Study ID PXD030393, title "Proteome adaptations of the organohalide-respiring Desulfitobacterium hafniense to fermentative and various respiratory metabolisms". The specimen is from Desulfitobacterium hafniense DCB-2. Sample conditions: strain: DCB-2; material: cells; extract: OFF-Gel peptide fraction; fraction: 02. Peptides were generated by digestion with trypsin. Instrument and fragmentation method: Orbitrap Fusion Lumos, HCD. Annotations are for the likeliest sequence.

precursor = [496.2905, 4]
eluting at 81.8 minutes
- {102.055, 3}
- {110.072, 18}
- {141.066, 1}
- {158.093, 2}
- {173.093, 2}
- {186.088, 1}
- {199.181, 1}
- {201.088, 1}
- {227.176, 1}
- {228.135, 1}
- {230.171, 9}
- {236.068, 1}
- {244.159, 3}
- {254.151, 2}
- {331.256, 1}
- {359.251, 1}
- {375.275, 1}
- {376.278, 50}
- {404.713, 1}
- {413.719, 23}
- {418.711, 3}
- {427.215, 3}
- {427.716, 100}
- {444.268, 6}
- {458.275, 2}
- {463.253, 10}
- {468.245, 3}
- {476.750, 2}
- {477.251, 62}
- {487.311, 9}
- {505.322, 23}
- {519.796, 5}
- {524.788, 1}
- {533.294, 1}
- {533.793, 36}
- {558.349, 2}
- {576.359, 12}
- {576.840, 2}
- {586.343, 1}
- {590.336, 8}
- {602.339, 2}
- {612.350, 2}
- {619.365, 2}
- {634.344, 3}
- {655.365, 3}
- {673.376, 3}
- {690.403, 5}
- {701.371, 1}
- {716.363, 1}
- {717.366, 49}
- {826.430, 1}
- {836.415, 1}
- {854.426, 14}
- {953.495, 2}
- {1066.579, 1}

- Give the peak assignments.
  102.055 [immonium E], 110.072 [immonium H], 158.093 [internal NA-CO], 173.093 [internal AE-CO], 186.088 [internal NA], 199.181 [internal II-CO], 201.088 [internal AE], 227.176 [internal II], 228.135 [internal IN], 230.171 [whole tag], 244.159 [y2-H2O++], 359.251 [y1-NH3], 376.278 [y1], 418.711 [b6-H2O++], 427.716 [b6++], 444.268 [b2], 468.245 [b7-H2O++], 477.251 [b7++], 487.311 [y2-H2O], 505.322 [y2], 524.788 [b8-H2O++], 533.793 [b8++], 558.349 [y3-H2O], 576.359 [y3], 590.336 [b9++], 602.339 [b4], 673.376 [y4-NH3], 690.403 [y4], 717.366 [b5], 826.430 [a6], 836.415 [b6-H2O], 854.426 [b6], 953.495 [b7], 1066.579 [b8]

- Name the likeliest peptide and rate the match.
  (tmt)-VDTGDHVIIINAEK(tmt)
Probability correct: 0.99

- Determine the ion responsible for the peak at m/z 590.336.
  m/z 590.336 corresponds to b9++, i.e. the first 9 residues (VDTGDHVII), charge 2+.

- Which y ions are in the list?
  y1, y2, y3 and y4.